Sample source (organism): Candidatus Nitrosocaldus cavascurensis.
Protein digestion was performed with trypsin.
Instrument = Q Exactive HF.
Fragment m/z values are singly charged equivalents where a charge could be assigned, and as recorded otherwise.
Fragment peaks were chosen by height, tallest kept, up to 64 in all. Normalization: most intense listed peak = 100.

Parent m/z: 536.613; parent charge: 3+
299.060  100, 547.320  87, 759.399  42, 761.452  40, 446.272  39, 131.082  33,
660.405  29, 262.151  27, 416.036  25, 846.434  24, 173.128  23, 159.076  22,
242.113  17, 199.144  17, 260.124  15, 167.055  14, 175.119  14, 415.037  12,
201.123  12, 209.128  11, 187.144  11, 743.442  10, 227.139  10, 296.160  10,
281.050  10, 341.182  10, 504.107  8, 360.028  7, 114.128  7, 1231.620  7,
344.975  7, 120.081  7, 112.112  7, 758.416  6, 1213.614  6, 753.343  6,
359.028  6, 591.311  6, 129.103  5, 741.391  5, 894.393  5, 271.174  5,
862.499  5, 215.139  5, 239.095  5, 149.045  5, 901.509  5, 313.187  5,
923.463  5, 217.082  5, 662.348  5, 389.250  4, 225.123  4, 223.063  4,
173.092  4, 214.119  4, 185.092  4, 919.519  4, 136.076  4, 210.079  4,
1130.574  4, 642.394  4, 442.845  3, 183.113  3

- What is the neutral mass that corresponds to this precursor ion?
  The neutral mass is 1606.817 Da, from (m/z − 1.00728) × 3.

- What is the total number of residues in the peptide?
  Its length is 16 residues.

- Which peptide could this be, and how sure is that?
    SATVTDNGTTLTGTIR, probability 0.99

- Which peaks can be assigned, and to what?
  a2 (131.082) | b2 (159.076) | int AT (173.092) | int TV-CO (173.128) | y1 (175.119) | int TV-H2O (183.113) | int TL-CO (187.144) | int TV (201.123) | int TL (215.139) | int TD (217.082) | b3-H2O (242.113) | b3 (260.124) | y2-NH3 (271.174) | b4-H2O (341.182) | y3 (389.250) | y4 (446.272) | y5 (547.320) | y6-H2O (642.394) | y6 (660.405) | y7-H2O (743.442) | y7 (761.452) | y8 (862.499) | y9-H2O (901.509) | y9 (919.519) | y11-H2O (1130.574) | y12-H2O (1231.620)

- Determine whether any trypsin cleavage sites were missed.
  None were missed.